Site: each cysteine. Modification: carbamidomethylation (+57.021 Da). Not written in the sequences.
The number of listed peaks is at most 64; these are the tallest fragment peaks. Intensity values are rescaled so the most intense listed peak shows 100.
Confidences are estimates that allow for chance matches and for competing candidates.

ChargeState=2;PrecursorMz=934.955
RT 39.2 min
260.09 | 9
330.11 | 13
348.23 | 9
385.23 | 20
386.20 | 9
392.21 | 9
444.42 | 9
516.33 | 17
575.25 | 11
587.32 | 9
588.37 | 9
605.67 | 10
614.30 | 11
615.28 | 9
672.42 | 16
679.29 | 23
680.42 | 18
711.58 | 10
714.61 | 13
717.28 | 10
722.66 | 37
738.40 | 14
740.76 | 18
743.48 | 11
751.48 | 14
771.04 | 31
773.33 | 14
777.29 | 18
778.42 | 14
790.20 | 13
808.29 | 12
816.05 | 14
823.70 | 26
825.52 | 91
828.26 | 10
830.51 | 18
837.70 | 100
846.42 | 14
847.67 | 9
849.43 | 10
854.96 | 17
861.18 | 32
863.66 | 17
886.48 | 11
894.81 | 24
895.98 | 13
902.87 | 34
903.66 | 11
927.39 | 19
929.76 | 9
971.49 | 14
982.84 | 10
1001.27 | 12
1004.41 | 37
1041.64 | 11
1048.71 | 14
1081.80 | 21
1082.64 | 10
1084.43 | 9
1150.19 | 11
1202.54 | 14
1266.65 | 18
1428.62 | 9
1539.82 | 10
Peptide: NSQLCGQAM[Oxidation]IAYLQQK
Conf.: very likely, 90%
Runners-up: none close
Formula: C78H129N23O26S2
Calculated mass: 1867.8921 Da
Explained intensity: 16%
Neutral mass: 1867.895 Da
Order not fixed by the main ion series: N1-Q3, L4-C5, A8-M9, I10-A11, L13-K16
Assignments: b3 330.11, y3-H2O 385.23, y4 516.33, a5 575.25, y10^2 605.67, y5 679.29, y7-NH3 846.42, y7 863.66, y9 1081.80, y9 M+1 1082.64, y11 1266.65, y13 1539.82

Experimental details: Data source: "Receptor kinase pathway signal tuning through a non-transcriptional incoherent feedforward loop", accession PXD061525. The biological source of the sample is Arabidopsis thaliana. Sample conditions: treatment: CLE45 peptide; material: roots; dose: 20 nM; time: 3 h treatment; extract: anti-GFP immunoprecipitate, gel lane 15-250 kDa. Enzymatic digestion was performed using trypsin. Instrument: Orbitrap Fusion. Fragment masses are of low resolution, good to about 0.5 m/z.